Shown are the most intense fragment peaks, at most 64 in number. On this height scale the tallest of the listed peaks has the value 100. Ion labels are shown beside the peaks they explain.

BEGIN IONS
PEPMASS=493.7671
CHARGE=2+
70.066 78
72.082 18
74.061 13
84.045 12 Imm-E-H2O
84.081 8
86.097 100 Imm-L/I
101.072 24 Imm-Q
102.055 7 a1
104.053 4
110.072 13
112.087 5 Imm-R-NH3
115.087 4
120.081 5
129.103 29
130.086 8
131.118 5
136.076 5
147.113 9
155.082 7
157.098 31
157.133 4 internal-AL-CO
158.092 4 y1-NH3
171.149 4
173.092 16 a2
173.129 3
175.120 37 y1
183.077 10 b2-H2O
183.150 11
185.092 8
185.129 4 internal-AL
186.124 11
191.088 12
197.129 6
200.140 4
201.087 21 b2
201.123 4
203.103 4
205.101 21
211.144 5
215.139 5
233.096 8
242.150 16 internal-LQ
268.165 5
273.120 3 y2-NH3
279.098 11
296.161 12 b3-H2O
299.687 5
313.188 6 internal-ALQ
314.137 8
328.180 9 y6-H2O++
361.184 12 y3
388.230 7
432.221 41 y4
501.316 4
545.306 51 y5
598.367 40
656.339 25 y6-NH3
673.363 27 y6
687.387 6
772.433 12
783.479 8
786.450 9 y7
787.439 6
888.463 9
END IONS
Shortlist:
- EALQLAADR, probability 99%
Modifications: none | Theoretical neutral mass: 985.5193 Da | Precursor mass error: +0.4 ppm | Intensity explained: 49% | Backbone bonds with an ion: 6 of 8 | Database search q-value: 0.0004 | From protein: TrmH family tRNA/rRNA methyltransferase (SRIMR7_16350, A0ABY3Z2I3) | Precursor neutral mass: 985.520 Da | Order not shown by the fragments: E1-A2, A7-D8

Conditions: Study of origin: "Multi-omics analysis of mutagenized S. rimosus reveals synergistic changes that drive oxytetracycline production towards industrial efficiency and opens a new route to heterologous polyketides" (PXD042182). Species: Streptomyces rimosus subsp. rimosus. Recorded for this sample: material: cells. Protease used: trypsin. Data were collected on Q Exactive HF. Note that fragments of known charge are reported as if singly charged.